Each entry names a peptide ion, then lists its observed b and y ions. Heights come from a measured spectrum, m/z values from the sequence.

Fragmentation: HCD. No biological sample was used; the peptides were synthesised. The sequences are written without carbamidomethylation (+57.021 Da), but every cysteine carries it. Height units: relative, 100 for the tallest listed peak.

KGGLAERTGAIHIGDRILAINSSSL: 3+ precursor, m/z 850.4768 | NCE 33
110.071 62.3 = H immonium; 132.102 40.3 = y_1
186.124 4.9 = b_2; 219.134 96.3 = y_2
306.166 11.2 = y_3; 471.262 12.0 = b_10^2
527.804 14.9 = b_11^2; 556.309 4.4 = b_6
596.333 96.3 = b_12^2; 652.875 27.1 = b_13^2
738.900 11.0 = b_15^2; 816.950 19.5 = b_16^2
873.492 11.8 = b_17^2; 930.034 26.6 = b_18^2
941.516 11.2 = b_10; 965.553 100.0 = b_19^2
1022.095 47.4 = b_20^2; 1054.600 29.7 = b_11
1073.631 7.3 = y_10; 1079.116 55.2 = b_21^2
1097.601 8.2 = y_21^2; 1122.632 14.2 = b_22^2
1166.148 6.9 = b_23^2; 1182.653 7.8 = y_23^2
1191.659 5.4 = b_12; 1209.664 8.4 = b_24^2
1211.164 9.5 = y_24^2; 1245.680 18.0 = y_12
1358.764 8.5 = y_13

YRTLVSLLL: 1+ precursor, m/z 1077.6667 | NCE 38
245.186 43.2 = y_2; 320.172 100.0 = b_2
421.219 54.2 = b_3; 534.303 39.4 = b_4
633.372 47.9 = b_5; 720.404 57.3 = b_6
833.488 52.7 = b_7; 946.572 76.4 = b_8

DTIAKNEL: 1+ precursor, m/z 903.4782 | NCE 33
217.082 51.4 = b_2; 330.166 100.0 = b_3
375.187 15.6 = y_3; 401.203 60.4 = b_4
503.282 72.8 = y_4; 574.320 46.6 = y_5
643.341 52.9 = b_6; 772.384 33.6 = b_7

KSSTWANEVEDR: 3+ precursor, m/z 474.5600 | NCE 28
175.119 14.4 = y_1; 210.098 0.6 = y_3^2
216.134 1.8 = b_2; 259.632 4.8 = y_4^2
290.146 19.7 = y_2; 295.650 7.3 = b_5^2
303.166 1.8 = b_3; 324.153 0.3 = y_5^2
331.169 2.9 = b_6^2; 381.175 3.1 = y_6^2
388.190 2.0 = b_7^2; 404.214 7.8 = b_4
416.693 0.6 = y_7^2; 419.188 100.0 = y_3
452.712 8.1 = b_8^2; 509.733 0.4 = y_8^2
518.257 56.6 = y_4; 590.293 21.8 = b_5
647.289 22.0 = y_11^2; 647.299 22.0 = y_5
661.330 20.8 = b_6; 761.342 21.4 = y_6
775.373 10.7 = b_7; 832.380 3.9 = y_7
904.416 12.1 = b_8; 1003.484 0.4 = b_9

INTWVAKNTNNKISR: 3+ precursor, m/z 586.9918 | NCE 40
175.119 48.2 = y_1; 228.134 79.8 = b_2
252.169 0.9 = y_4^2; 262.151 45.3 = y_2
309.190 3.0 = y_5^2; 329.182 26.5 = b_3
366.212 2.2 = y_6^2; 375.235 53.2 = y_3
416.735 6.4 = y_7^2; 473.757 22.5 = y_8^2
503.330 27.1 = y_4; 537.804 34.9 = y_9^2
573.323 47.1 = y_10^2; 617.373 28.4 = y_5
622.857 26.9 = y_11^2; 685.367 5.1 = b_6
715.897 8.0 = y_12^2; 731.416 31.3 = y_6
749.412 1.7 = b_13^2; 766.421 5.3 = y_13^2
813.462 1.5 = b_7; 823.442 2.4 = y_14^2
832.464 49.8 = y_7; 946.506 100.0 = y_8
1074.601 35.8 = y_9; 1145.639 65.6 = y_10
1244.707 24.4 = y_11; 1430.786 2.7 = y_12

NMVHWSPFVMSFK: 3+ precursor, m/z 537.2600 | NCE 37
147.113 52.3 = y_1; 246.091 11.7 = b_2
294.181 48.6 = y_2; 345.159 2.9 = b_3
378.168 4.1 = b_6^2; 381.213 75.0 = y_3
428.225 11.4 = y_7^2; 482.218 18.0 = b_4
512.254 100.0 = y_4; 611.322 92.7 = y_5
633.310 8.6 = y_10^2; 668.297 10.5 = b_5
755.329 41.1 = b_6; 758.391 42.9 = y_6
855.443 35.1 = y_7; 942.475 19.2 = y_8
999.451 11.0 = b_8; 1128.555 12.2 = y_9

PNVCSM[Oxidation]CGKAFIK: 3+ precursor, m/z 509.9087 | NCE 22
147.113 20.3 = y_1; 212.103 47.2 = b_2
260.197 2.8 = y_2; 311.171 19.3 = b_3
332.213 1.1 = y_6^2; 407.265 2.3 = y_3
412.228 2.9 = y_7^2; 471.202 5.1 = b_4
478.302 4.9 = y_4; 485.746 3.8 = y_8^2
529.262 21.5 = y_9^2; 558.234 3.1 = b_5
561.230 6.8 = b_10^2; 606.397 1.0 = y_5
609.277 70.5 = y_10^2; 634.765 14.8 = b_11^2
658.812 100.0 = y_11^2; 663.419 4.0 = y_6
691.307 13.0 = b_12^2; 705.269 1.8 = b_6
715.833 81.2 = y_12^2; 823.449 3.5 = y_7
865.300 0.9 = b_7; 1057.517 1.5 = y_9

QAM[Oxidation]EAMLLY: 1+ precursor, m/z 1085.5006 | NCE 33
200.103 18.0 = b_2; 295.165 8.3 = y_2
347.138 36.6 = b_3; 476.181 29.2 = b_4
547.218 100.0 = b_5; 678.259 78.9 = b_6
791.343 49.1 = b_7; 886.405 11.1 = y_7
904.427 10.4 = b_8

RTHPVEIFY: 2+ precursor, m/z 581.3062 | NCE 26
182.081 13.4 = y_1; 246.638 0.2 = b_4^2
258.156 1.6 = b_2; 296.172 4.1 = b_5^2
329.150 44.0 = y_2; 360.693 62.9 = b_6^2
395.215 19.0 = b_3; 417.235 100.0 = b_7^2
442.234 2.6 = y_3; 490.769 32.1 = b_8^2
492.268 0.9 = b_4; 571.276 1.6 = y_4
591.336 11.7 = b_5; 670.345 0.2 = y_5
720.379 29.7 = b_6; 767.397 5.6 = y_6
833.463 52.1 = b_7; 904.456 0.6 = y_7
980.531 12.0 = b_8

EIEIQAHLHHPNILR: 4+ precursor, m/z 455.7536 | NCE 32
175.119 28.7 = y_1; 243.134 20.2 = b_2
288.203 4.4 = y_2; 306.695 47.6 = y_5^2
375.224 17.0 = y_6^2; 401.287 14.1 = y_3
403.232 12.3 = y_10^3; 443.754 16.1 = y_7^2
483.613 17.9 = y_12^3; 500.296 11.0 = y_8^2
515.330 16.9 = y_4; 526.627 14.0 = y_13^3
568.825 27.2 = y_9^2; 604.344 35.8 = y_10^2
612.383 100.0 = y_5; 668.373 19.7 = y_11^2
724.915 4.7 = y_12^2; 749.442 24.9 = y_6
886.501 16.1 = y_7; 999.585 5.3 = y_8

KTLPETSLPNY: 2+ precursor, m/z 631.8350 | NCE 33
182.081 19.0 = y_1; 230.150 2.4 = b_2
285.168 0.6 = b_5^2; 296.124 22.1 = y_2
335.692 0.3 = b_6^2; 343.234 11.6 = b_3
393.177 100.0 = y_3; 435.750 0.6 = b_8^2
440.287 1.3 = b_4; 484.277 1.0 = b_9^2
506.261 5.2 = y_4; 569.329 4.4 = b_5
593.293 1.1 = y_5; 670.377 4.8 = b_6
694.341 0.3 = y_6; 757.409 20.5 = b_7
870.493 55.5 = b_8; 920.436 4.0 = y_8
967.546 1.2 = b_9; 1081.589 8.0 = b_10

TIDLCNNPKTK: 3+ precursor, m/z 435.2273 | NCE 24
147.113 3.1 = y_1; 215.139 12.1 = b_2
237.158 0.3 = y_4^2; 248.160 5.4 = y_2
330.166 3.0 = b_3; 351.201 0.4 = y_6^2
376.255 0.5 = y_3; 431.216 17.1 = y_7^2
473.308 8.7 = y_4; 487.758 16.0 = y_8^2
545.271 100.0 = y_9^2; 587.351 3.0 = y_5
601.814 8.0 = y_10^2; 701.394 9.6 = y_6
861.425 14.9 = y_7; 974.509 0.4 = y_8

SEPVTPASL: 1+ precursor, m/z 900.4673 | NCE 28
217.082 3.0 = b_2; 219.134 6.0 = y_2
290.171 2.5 = y_3; 314.135 5.6 = b_3
387.224 100.0 = y_4; 413.203 6.4 = b_4
488.271 34.5 = y_5; 514.251 21.0 = b_5
611.304 1.2 = b_6; 682.341 3.2 = b_7
684.393 40.6 = y_7; 769.373 3.7 = b_8

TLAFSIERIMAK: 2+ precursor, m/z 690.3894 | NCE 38
147.113 15.8 = y_1; 215.139 100.0 = b_2
218.150 14.4 = y_2; 286.176 36.1 = b_3
349.190 7.3 = y_3; 430.755 1.2 = y_7^2
433.245 0.8 = b_4; 459.756 1.6 = b_8^2
462.274 3.3 = y_4; 474.271 4.0 = y_8^2
520.277 1.3 = b_5; 547.805 6.7 = y_9^2
583.324 7.8 = y_10^2; 618.376 11.7 = y_5
639.866 2.4 = y_11^2; 747.418 14.8 = y_6
860.502 18.3 = y_7; 918.504 6.9 = b_8
947.534 60.4 = y_8; 1031.588 2.7 = b_9
1094.603 45.7 = y_9; 1162.629 4.2 = b_10
1165.640 64.5 = y_10; 1233.666 1.9 = b_11
1278.724 1.4 = y_11